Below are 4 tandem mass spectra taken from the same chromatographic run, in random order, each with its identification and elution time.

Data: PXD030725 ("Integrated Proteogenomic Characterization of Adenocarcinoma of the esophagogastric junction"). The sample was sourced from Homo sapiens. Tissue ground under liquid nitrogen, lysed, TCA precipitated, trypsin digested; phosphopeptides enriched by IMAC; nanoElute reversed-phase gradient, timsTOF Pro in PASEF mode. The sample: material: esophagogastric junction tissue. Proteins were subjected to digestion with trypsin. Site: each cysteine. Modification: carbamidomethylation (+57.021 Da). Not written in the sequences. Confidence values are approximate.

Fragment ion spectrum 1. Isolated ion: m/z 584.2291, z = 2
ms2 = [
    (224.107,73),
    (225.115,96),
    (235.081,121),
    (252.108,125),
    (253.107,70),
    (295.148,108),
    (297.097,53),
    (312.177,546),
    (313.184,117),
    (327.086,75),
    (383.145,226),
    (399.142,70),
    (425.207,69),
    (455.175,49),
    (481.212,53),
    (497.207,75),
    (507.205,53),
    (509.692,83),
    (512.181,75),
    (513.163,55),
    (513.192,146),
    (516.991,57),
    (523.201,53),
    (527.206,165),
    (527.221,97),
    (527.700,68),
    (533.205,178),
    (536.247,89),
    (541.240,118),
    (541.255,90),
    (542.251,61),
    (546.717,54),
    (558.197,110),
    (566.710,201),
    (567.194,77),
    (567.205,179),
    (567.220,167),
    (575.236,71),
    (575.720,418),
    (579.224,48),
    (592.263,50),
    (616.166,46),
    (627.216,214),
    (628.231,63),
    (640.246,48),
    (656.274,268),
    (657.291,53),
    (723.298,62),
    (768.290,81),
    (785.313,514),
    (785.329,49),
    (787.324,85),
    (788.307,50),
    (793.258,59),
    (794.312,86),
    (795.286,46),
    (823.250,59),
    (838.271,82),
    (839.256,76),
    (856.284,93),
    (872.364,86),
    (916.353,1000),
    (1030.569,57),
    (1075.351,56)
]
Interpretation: NHMEN[Deamidated]GGDHR
Probability correct: 99%
Other contenders: none close
Peak labels: 235.08 is b2-NH3, 252.11 is b2, 295.15 is y2-NH3, 312.18 is y2, 383.15 is b3, 527.21 is y9++, 541.24 is y5, 575.72 is precursor-NH3++, 627.22 is b5, 656.27 is y6, 768.29 is y7-NH3, 785.31 is y7, 838.27 is b8-H2O, 839.26 is b8-NH3, 856.28 is b8, 916.35 is y8
Eluted at 3.8 min

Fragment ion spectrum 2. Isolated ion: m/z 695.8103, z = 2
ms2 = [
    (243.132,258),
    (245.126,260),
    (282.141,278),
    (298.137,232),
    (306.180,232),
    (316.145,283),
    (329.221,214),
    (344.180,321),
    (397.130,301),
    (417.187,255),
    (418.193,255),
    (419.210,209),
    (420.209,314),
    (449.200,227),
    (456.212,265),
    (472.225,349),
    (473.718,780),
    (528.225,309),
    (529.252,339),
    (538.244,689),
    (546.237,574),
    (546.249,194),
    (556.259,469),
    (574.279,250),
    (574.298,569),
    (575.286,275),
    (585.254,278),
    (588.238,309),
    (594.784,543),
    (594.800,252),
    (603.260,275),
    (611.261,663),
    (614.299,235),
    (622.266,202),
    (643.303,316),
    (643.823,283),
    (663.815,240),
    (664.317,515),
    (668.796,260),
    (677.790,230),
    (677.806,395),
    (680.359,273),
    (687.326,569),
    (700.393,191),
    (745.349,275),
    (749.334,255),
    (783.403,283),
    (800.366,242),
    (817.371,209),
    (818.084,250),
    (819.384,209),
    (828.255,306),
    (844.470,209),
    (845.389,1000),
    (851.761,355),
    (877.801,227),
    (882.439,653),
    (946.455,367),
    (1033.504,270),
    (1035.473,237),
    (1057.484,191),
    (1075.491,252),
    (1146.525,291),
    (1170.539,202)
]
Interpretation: SDLETTTSHM[Oxidation]PR
Probability correct: 90%
Other contenders: SDLETTTSHMP[Oxidation]R, 5%
The doubt is over which residue is modified.
Peak labels under the best match: 298.14 is b3-H2O, 316.15 is b3, 344.18 is LET internal, 419.21 is y3, 473.72 is y8++, 528.23 is b5-H2O, 538.24 is y9++, 546.24 is b5, 556.26 is y4, 594.78 is y10++, 643.30 is y5, 663.82 is precursor-CH4SO++, 817.37 is b8-H2O, 845.39 is y7, 882.44 is y8-CH4SO, 946.46 is y8, 1057.48 is y9-H2O, 1075.49 is y9, 1170.54 is y10-H2O
Eluted at 8.5 min

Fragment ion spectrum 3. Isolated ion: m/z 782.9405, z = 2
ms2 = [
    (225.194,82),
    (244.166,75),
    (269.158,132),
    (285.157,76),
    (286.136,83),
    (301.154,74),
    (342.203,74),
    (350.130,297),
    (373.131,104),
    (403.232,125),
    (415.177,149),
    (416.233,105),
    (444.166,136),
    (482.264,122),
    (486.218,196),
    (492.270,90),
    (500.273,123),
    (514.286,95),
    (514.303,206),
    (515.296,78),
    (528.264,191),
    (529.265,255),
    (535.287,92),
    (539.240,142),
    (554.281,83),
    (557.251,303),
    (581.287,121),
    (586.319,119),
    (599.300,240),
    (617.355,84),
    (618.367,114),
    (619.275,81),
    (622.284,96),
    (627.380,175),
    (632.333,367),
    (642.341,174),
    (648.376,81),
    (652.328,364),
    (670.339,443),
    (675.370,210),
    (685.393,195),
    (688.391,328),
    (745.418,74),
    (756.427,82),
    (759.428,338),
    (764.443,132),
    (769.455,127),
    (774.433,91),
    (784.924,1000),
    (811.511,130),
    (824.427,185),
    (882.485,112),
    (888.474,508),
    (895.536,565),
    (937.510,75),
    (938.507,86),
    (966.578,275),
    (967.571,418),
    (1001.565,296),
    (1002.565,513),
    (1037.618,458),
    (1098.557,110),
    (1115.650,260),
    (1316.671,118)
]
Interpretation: LLDGEAALPAVVFLH
Probability correct: 99%
Other contenders: none close
Peak labels: 269.16 is y2, 286.14 is LDG internal, 342.20 is b3, 373.13 is DGEA internal, 416.23 is y3, 500.27 is a5, 514.30 is PAVVF internal, 515.30 is y4, 528.26 is b5, 581.29 is b6-H2O, 599.30 is b6, 627.38 is PAVVFL internal, 642.34 is a7, 652.33 is b7-H2O, 670.34 is b7, 685.39 is y6, 774.43 is precursor-NH3++, 895.54 is y8, 966.58 is y9, 1037.62 is y10
Eluted at 82.4 min

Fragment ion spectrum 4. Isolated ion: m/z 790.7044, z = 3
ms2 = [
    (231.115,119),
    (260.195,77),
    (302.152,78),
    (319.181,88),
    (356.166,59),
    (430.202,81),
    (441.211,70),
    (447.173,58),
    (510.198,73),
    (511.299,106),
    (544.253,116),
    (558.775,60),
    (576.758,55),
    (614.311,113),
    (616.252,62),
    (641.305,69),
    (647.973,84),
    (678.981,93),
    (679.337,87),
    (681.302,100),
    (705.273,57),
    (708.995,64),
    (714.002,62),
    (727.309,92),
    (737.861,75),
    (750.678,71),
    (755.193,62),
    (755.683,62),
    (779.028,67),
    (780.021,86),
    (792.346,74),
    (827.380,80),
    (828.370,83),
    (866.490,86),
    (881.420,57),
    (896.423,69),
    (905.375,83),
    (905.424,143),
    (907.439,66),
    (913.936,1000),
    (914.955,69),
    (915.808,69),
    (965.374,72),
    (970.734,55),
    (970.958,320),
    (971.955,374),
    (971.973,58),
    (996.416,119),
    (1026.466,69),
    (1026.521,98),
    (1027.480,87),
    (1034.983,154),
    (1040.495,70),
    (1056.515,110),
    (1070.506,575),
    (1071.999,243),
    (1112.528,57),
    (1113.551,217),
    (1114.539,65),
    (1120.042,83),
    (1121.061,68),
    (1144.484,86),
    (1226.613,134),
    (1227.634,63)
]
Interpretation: MVAQNPGEWMLSCQNLNHLK
Probability correct: 99%
Other contenders: none close
Peak labels: 231.12 is b2, 260.20 is y2, 302.15 is b3, 511.30 is y4, 544.25 is b5, 641.31 is b6, 679.34 is y11++, 681.30 is b7-NH3, 714.00 is y18+++, 827.38 is b8, 866.49 is y7, 905.42 is y15-NH3++, 913.94 is y15++, 970.96 is y16++, 996.42 is b9-NH3, 1026.47 is y17-NH3++, 1026.52 is y8, 1034.98 is y17++, 1070.51 is y18++, 1112.53 is b19++, 1113.55 is y9, 1120.04 is y19++, 1144.48 is b10, 1226.61 is y10
Eluted at 59.0 min